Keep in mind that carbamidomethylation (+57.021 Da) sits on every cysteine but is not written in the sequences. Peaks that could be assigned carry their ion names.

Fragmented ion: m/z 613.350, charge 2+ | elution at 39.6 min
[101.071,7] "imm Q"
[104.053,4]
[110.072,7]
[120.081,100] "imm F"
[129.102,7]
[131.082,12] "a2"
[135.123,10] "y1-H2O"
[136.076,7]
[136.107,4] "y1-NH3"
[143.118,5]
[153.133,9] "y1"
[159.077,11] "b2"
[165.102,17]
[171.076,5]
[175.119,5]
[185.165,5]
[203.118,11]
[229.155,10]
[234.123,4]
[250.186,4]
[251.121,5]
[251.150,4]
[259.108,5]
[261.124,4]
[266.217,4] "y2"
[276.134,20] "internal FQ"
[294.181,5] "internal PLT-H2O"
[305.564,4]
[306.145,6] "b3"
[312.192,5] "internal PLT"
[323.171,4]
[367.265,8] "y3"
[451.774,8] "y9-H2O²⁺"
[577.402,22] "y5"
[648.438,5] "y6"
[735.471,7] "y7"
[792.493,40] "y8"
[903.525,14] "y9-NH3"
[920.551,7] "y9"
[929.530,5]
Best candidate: SAFQGSAPLTIK[+6.0201] (prob. 0.99)
Modified residues: a heavy SILAC label on K12; Theoretical neutral mass: 1224.6810 Da; Bond coverage: 9 of 11; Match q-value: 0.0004; Protein's organism: Mus musculus; Observed mass: 1224.685 Da; Residues the ladder does not order: S1-A2, P8-L9

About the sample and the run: Derived from Mus musculus. The sample: treatment: pulsed SILAC heavy lysine diet. The digestion used trypsin. Precursor fragmentation: HCD.